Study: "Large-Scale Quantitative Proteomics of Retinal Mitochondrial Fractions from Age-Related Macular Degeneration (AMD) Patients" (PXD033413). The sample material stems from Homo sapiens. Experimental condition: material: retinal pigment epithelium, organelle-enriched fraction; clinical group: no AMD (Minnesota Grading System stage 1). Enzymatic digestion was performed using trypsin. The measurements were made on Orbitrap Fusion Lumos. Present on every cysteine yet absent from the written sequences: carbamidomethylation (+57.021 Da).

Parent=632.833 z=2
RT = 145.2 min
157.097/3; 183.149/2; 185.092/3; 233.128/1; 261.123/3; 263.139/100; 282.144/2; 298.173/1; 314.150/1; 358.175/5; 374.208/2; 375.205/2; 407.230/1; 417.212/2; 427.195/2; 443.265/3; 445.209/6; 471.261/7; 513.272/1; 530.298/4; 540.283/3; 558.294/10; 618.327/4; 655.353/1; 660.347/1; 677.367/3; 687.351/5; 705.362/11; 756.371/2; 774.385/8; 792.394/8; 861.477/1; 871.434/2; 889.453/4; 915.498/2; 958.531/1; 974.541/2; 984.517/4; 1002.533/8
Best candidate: SPPYIFSPIPF (confidence 99%)
PTMs: none | Molecular formula: C65H89N11O15 | Calculated monoisotopic mass: 1263.6540 Da | Matched intensity: 91% | Backbone bonds with an ion: 8 of 10 | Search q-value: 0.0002 | Protein: Lanosterol 14-alpha demethylase (CYP51A1, Q16850) | Position in protein: 66-76 | Organism: Homo sapiens | Measured neutral mass: 1263.651 Da
Assignments:
157.097/3 "a2"; 183.149/2 "none"; 185.092/3 "b2"; 233.128/1 "int. PY-CO"; 261.123/3 "int. PY"; 263.139/100 "y2"; 282.144/2 "b3"; 298.173/1 "none"; 314.150/1 "none"; 358.175/5 "int. PPY"; 374.208/2 "int. PYI"; 375.205/2 "none"; 407.230/1 "none"; 417.212/2 "a4"; 427.195/2 "b4-H2O"; 443.265/3 "none"; 445.209/6 "b4"; 471.261/7 "int. PPYI"; 513.272/1 "none"; 530.298/4 "a5"; 540.283/3 "b5-H2O"; 558.294/10 "b5"; 618.327/4 "int. PPYIF"; 655.353/1 "none"; 660.347/1 "none"; 677.367/3 "a6"; 687.351/5 "b6-H2O"; 705.362/11 "b6"; 756.371/2 "none"; 774.385/8 "b7-H2O"; 792.394/8 "b7"; 861.477/1 "none"; 871.434/2 "b8-H2O"; 889.453/4 "b8"; 915.498/2 "none"; 958.531/1 "none"; 974.541/2 "a9"; 984.517/4 "b9-H2O"; 1002.533/8 "b9"